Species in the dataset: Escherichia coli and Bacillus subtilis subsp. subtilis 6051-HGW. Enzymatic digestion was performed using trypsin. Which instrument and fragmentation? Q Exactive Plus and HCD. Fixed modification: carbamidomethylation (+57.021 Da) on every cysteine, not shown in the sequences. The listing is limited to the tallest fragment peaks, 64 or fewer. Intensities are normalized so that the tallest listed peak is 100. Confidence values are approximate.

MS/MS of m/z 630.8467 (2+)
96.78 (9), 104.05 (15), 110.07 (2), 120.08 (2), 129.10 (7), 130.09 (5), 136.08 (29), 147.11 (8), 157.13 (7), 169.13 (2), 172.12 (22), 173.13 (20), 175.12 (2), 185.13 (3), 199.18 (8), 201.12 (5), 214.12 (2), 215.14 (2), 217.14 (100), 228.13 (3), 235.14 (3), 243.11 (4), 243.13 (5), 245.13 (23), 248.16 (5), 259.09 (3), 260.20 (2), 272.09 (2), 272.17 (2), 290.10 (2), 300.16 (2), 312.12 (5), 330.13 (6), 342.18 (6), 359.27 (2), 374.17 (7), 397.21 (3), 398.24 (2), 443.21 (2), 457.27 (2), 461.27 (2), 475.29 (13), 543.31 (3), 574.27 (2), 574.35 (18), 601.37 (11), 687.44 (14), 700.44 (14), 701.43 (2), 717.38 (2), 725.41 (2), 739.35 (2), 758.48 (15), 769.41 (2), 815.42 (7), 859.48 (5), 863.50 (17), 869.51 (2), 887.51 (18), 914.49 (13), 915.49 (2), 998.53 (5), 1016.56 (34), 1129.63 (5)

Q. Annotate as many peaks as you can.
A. {"104.05": "immonium M", "129.10": "y1-H2O", "130.09": "y1-NH3", "147.11": "y1", "157.13": "int AI-CO", "185.13": "int AI", "214.12": "int VN", "215.14": "int LT", "217.14": "a2", "228.13": "int NL", "243.13": "int IE", "245.13": "b2", "248.16": "y2", "259.09": "int EE", "312.12": "int EEA-H2O", "330.13": "int EEA", "374.17": "b3", "398.24": "int AIVN", "443.21": "int IEEA", "457.27": "y4-H2O", "475.29": "y4", "574.35": "y5", "687.44": "y6", "758.48": "y7", "869.51": "y8-H2O", "887.51": "y8", "1016.56": "y9"}

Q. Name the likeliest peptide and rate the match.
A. MIEEAIVNLTK
Confidence: almost certain, 99%
Probable co-eluting peptide: SLNGLKSDVIYVNQVLK/3 at m/z 630.69, with b2 201.12, y2 260.20, y3 359.27, y6 700.44, b8 815.42, y7 863.50, b9 914.49